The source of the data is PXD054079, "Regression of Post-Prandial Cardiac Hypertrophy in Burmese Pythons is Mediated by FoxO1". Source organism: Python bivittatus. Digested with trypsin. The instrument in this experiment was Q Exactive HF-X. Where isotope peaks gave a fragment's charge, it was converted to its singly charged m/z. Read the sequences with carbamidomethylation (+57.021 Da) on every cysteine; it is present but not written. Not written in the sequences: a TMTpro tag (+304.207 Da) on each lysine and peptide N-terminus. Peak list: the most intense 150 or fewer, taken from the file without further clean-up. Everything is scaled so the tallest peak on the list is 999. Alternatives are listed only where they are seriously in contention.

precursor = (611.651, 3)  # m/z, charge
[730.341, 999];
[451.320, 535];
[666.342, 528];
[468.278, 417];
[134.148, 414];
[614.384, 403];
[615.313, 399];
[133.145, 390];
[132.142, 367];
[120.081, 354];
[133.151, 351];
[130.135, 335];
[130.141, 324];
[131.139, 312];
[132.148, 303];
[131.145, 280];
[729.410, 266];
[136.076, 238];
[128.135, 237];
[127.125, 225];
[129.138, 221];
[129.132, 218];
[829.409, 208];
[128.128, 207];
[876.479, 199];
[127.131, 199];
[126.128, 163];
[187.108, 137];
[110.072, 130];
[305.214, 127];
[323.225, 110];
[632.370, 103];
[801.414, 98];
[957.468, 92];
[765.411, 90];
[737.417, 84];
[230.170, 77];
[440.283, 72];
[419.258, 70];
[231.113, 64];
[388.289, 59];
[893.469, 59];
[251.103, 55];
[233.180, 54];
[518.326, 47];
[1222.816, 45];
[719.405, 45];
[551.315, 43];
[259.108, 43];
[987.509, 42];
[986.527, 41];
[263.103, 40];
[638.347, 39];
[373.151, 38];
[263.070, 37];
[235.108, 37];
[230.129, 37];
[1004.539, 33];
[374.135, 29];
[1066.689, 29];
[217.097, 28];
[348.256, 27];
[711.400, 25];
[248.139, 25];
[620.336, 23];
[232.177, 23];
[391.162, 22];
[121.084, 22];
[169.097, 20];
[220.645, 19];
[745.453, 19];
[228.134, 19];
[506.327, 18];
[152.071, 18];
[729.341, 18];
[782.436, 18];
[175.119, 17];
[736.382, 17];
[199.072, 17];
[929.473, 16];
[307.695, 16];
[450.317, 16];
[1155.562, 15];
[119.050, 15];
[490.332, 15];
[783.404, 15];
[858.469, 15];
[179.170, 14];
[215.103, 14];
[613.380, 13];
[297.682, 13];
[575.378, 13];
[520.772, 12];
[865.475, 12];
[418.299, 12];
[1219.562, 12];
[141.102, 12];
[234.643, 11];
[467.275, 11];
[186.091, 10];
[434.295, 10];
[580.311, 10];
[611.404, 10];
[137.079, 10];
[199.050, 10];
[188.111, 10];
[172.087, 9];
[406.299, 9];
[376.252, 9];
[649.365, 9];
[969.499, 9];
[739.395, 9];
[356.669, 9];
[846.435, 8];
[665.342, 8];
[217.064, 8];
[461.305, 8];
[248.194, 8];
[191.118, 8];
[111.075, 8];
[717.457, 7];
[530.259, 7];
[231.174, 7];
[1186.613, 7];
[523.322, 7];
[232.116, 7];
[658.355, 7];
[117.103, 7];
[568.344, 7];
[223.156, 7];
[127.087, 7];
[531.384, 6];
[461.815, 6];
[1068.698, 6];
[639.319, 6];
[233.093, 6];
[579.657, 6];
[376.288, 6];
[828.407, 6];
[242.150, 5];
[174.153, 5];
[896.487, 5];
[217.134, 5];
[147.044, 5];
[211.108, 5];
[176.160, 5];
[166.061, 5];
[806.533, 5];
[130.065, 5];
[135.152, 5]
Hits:
* YM(ox)DVQFDYK [firm]
Modified residues: oxidation on M2
Molecular formula: C72[13C]14H127N13[15N]4O24S
Bonds covered: 8 of 8
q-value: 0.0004
Protein match: Unconventional myosin-Ic (MYO1C, A0A9F2R652)
Position in protein: 166-174
Taxon: Python bivittatus
Peak labels:
mz,ion
120.081,Imm-F
121.084,Imm-F 13C
126.128,tag reporter
127.125,tag reporter
127.131,tag reporter
128.128,tag reporter
128.135,tag reporter
129.132,tag reporter
129.138,tag reporter
130.135,tag reporter
130.141,tag reporter
131.139,tag reporter
131.145,tag reporter
132.142,tag reporter
132.148,tag reporter
133.145,tag reporter
133.151,tag reporter
134.148,tag reporter
135.152,tag reporter
136.076,Imm-Y
137.079,Imm-Y 13C
187.108,internal DV-CO
188.111,internal DV-CO 13C
215.103,internal DV
228.134,internal VQ
235.108,internal FD-CO
263.070,internal M(ox)D
263.103,internal FD
305.214,whole tag
307.695,y(2) 2+
391.162,internal QFD
434.295,y(1)-NH3
440.283,a(1)
451.320,y(1)
468.278,b(1)
551.315,b(2)-CH4SO
614.384,y(2)
615.313,b(2)
666.342,b(3)-CH4SO
711.400,y(3)-H2O
729.410,y(3)
730.341,b(3)
765.411,b(4)-CH4SO
801.414,a(4)
829.409,b(4)
858.469,y(4)-H2O
876.479,y(4)
893.469,b(5)-CH4SO
929.473,a(5)
957.468,b(5)
986.527,y(5)-H2O
987.509,y(5)-NH3
1004.539,y(5)
1155.562,b(7)-CH4SO
1219.562,b(7)